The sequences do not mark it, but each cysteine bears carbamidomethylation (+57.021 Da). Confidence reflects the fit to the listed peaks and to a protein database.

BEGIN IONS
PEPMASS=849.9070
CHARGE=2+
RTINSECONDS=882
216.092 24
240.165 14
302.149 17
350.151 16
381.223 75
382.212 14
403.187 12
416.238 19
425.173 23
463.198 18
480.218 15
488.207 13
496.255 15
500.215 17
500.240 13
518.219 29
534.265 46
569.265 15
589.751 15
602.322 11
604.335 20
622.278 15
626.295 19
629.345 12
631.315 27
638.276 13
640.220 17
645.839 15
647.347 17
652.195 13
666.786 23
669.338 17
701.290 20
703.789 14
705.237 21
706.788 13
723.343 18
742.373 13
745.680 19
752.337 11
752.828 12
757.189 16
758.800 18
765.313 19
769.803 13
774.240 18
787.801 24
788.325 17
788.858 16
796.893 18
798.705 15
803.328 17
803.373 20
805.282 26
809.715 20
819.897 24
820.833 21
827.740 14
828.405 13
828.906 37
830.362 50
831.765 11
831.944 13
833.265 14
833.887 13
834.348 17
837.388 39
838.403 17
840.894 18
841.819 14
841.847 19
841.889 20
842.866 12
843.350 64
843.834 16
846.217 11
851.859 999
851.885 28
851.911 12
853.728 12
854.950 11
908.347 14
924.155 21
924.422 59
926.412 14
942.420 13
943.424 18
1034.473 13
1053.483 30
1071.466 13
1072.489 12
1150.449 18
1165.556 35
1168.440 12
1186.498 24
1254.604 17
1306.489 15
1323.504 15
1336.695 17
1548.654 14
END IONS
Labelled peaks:
837.388 y8
924.422 y9 +S
1165.556 y11 +LQ
742.373 y13^2+ +FK[+43.0058]
534.265 b4
647.347 b5 +L
1034.473 y10-18
629.345 b5-18
840.894 p-18^2+
Candidate peptides:
1) NTFK[+43.0058]LQSGTEQTSSK [35%]

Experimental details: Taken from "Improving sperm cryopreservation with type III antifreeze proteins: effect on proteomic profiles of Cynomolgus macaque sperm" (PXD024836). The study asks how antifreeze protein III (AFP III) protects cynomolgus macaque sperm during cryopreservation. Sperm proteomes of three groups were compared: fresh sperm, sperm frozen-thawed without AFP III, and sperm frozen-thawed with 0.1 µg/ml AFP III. The sample: organism: Macaca fascicularis; material: sperm. The peptides come from proteins digested with trypsin. Instrument | timsTOF Pro.